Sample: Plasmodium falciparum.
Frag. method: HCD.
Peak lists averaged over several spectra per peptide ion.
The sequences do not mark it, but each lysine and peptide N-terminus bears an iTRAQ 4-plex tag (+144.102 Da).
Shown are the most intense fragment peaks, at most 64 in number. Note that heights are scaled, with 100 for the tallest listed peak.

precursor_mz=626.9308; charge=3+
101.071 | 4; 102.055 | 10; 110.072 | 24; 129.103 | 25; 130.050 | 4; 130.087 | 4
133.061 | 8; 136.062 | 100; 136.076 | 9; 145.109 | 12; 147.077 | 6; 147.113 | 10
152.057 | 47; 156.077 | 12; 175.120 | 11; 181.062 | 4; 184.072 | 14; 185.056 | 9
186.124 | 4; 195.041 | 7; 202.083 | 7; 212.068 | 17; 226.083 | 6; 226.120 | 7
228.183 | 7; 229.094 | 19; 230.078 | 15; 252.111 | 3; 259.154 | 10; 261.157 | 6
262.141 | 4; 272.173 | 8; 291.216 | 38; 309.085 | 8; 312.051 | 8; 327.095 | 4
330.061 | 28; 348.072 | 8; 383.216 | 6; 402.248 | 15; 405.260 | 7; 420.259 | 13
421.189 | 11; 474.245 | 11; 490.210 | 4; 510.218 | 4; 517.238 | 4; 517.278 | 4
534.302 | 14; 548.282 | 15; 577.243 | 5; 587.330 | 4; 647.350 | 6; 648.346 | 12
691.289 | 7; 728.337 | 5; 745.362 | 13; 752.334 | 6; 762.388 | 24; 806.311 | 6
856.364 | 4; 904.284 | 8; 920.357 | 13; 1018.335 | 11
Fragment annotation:
m/z 291.216: y1
m/z 420.259: y2
m/z 534.302: y3
m/z 648.346: y4
m/z 762.388: y5
m/z 421.189: b2
m/z 904.284: b6
m/z 1018.335: b7
m/z 402.248: y2-H2O
m/z 517.278: y3-NH3
m/z 745.362: y5-NH3
m/z 490.210: b3-H3PO4
m/z 577.243: b4-H3PO4
m/z 691.289: b5-H3PO4
m/z 806.311: b6-H3PO4
m/z 920.357: b7-H3PO4
m/z 102.055: Imm-E
m/z 145.109: intact tag
Suggested sequence: EM[Oxidation]S[Phospho]SNDNVNNNEK
ID confidence: more likely than not, 65%
Close rivals: EM[Oxidation]SS[Phospho]NDNVNNNEK, less likely, 35%
Same sequence; the site is what is uncertain.